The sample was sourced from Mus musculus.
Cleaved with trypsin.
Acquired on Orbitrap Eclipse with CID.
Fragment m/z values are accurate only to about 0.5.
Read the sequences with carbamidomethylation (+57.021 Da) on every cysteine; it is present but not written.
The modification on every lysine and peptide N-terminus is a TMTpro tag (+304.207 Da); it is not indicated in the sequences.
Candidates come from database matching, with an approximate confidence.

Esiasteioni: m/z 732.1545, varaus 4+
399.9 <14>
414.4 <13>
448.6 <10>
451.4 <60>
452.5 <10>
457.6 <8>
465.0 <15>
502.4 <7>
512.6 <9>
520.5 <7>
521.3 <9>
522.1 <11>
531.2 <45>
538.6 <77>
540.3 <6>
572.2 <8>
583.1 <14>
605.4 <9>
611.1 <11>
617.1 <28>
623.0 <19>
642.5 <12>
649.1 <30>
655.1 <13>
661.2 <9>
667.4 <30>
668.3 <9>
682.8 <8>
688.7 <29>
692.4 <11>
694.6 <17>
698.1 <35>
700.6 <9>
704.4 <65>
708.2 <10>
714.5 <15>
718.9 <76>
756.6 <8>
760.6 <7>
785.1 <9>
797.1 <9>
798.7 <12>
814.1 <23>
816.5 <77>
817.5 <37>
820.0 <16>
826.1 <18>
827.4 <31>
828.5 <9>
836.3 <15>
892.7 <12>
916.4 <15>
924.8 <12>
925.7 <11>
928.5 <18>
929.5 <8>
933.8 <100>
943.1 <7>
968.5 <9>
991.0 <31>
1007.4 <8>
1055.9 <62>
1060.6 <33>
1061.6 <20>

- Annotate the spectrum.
  y1 +K (451.4); y3 +ES (667.4); y4 +C (827.4); y4++ (414.4); y5 +T (928.5); y5++ (465.0); y11++ (756.6); y14++ +PQE (933.8); y16++ +PF (1055.9); b2 +II (531.2); b5 +PST (816.5); b7 +PF (1060.6); b10++ +PQE (708.2); b14++ (892.7); b15++ +T (943.1); y2-H2O (520.5); y2-NH3 or y6++ (521.3); y1 isotope (452.5); y3 isotope (668.3); b5 isotope (817.5); y4 isotope (828.5); y5 isotope (929.5); b7 isotope (1061.6)

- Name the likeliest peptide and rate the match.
  * IIPSTPFPQEGQALTLTCESK (confident)

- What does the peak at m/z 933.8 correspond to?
  For m/z 933.8, the assignment is y14++: the last 14 residues (PQEGQALTLTCESK), charge 2+.